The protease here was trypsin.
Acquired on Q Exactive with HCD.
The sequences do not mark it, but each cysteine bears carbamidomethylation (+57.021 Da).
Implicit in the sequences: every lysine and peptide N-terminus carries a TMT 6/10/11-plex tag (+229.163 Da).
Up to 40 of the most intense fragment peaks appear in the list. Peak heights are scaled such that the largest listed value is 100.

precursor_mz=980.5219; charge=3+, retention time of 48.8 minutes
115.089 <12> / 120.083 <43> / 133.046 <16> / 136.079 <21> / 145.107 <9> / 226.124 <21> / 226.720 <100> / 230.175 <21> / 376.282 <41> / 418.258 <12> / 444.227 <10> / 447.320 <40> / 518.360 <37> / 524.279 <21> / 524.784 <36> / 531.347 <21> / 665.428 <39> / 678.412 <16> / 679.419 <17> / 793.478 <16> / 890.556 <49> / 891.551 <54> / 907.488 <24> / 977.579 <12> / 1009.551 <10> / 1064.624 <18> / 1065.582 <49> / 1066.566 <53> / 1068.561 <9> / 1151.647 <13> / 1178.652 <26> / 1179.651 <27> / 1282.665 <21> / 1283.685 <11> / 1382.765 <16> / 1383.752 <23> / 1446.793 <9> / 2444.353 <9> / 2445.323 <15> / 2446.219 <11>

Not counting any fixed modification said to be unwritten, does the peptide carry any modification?
Negative.

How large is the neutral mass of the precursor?
It is 2938.544 Da, since (m/z − 1.00728) × 3 gives that value.

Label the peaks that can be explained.
376.282  y1+
447.320  y2+
518.360  y3+
665.428  y4+
793.478  y5+
890.556  y6+
977.579  y7+
1064.624  y8+
418.258  b2+
531.347  b3+
678.412  b4+
907.488  b6+
1065.582  b8+
1178.652  b9+
1382.765  b11+
226.124  internal PQ
444.227  internal PQFA
120.083  Imm-F
133.046  Imm-C(cam)
136.079  Imm-Y
230.175  intact tag
891.551  y6+ isotope
1179.651  b9+ isotope
1383.752  b11+ isotope

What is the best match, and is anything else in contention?
TSIFNDTGLFGIYGCSSPQFAAK (0.99)

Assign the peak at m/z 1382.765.
The peak at m/z 1382.765 is the ion b11+, which here means the first 11 residues (TSIFNDTGLFG), charge 1+.

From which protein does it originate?
Probable mitochondrial-processing peptidase subunit alpha-1, mitochondrial (MPPalpha1, Q9ZU25), residues 372 to 394; it is shared, with other genes numbering 2.